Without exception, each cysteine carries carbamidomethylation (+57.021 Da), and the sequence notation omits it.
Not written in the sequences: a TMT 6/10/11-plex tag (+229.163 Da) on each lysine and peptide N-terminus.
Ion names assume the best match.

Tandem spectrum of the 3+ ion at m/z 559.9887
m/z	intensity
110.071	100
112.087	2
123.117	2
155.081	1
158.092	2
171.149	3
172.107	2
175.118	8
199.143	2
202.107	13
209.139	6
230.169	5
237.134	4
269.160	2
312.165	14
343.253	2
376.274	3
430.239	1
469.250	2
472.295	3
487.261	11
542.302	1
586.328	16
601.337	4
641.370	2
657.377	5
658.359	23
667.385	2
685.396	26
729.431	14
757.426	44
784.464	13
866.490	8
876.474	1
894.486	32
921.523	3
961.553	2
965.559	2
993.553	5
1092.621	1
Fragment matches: 175.118 [y1+ +R], 430.239 [y4+ +TPG], 487.261 [y5+ +G], 586.328 [y6+ +V], 685.396 [y7+ +V], 784.464 [y8+ +V], 921.523 [y9+ +H], 343.253 [b1+ +L], 472.295 [b2+ +E], 601.337 [b3+ +E], 658.359 [b4+ +G], 757.426 [b5+ +V], 894.486 [b6+ +H], 993.553 [b7+ +V], 1092.621 [b8+ +V], 158.092 [y1-NH3+], 312.165 [y3-NH3+], 469.250 [y5-H2O+], 667.385 [y7-H2O+], 876.474 [b6-H2O+], 729.431 [a5+], 866.490 [a6+], 965.559 [a7+], 155.081 [PG internal], 171.149 [VV-CO internal], 199.143 [VV internal], 209.139 [VH-CO internal], 237.134 [VH internal], 110.071 [imm. H], 112.087 [imm. R-NH3], 230.169 [whole tag]
Proposed peptide: LEEGVHVVVGTPGR [99%]
Mods: only the fixed ones
Calculated monoisotopic mass: 1676.9413 Da
Bond coverage: 11 of 13
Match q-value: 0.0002
Observed mass: 1676.944 Da
Stretches of unproven order: T11-G13

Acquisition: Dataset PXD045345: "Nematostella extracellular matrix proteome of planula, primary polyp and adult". Material from Nematostella vectensis was analysed. The sample: material: decellularized mesoglea (extracellular matrix). Digestion: trypsin. The mass spectrometer used for acquisition was Q Exactive.